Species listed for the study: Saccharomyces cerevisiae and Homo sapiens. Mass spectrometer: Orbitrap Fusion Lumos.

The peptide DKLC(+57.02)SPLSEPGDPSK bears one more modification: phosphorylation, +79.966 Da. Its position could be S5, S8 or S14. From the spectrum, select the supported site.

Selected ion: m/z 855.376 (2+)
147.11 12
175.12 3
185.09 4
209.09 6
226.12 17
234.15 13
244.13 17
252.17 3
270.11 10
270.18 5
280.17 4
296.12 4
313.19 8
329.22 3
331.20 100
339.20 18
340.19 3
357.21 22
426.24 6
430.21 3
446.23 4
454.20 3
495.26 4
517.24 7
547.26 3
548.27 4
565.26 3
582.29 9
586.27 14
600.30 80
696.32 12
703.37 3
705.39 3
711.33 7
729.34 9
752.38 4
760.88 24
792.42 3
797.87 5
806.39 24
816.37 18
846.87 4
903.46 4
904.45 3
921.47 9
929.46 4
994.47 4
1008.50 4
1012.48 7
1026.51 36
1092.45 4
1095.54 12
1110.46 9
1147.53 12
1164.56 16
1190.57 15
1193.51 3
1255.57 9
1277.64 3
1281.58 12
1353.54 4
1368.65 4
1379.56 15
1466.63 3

Fits S5, not S8: y8 at 816.37, y9 at 929.46 and y10 at 1026.51. Agreement with y3 at 331.20, y6 at 600.30 and y10 at 1026.51 is found for S5 but not for S14. The site is S5, that is, DKLC(+57.02)S(+79.97)PLSEPGDPSK.

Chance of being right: 99%
Fragment assignments:
147.11,y1
234.15,y2
331.20,y3
446.23,y4
600.30,y6
729.34,y7
816.37,y8
929.46,y9
1026.51,y10
1193.51,y11
1353.54,y12
1466.63,y13
797.87,y14 2+
244.13,b2
357.21,b3
517.24,b4
1110.46,b9
1379.56,b12
313.19,y3-H2O
582.29,y6-H2O
711.33,y7-H2O
1008.50,y10-H2O
1095.54,y11-H3PO4
548.27,y11-H3PO4 2+
1255.57,y12-H3PO4
1368.65,y13-H3PO4
226.12,b2-H2O
339.20,b3-H2O
340.19,b3-NH3
586.27,b5-H3PO4
1012.48,b9-H3PO4
1092.45,b9-H2O
1281.58,b12-H3PO4
329.22,a3
806.39,parent-H3PO4 2+
846.87,parent-NH3 2+
185.09,internal-PS
270.11,internal-PGD
454.20,internal-PGDPS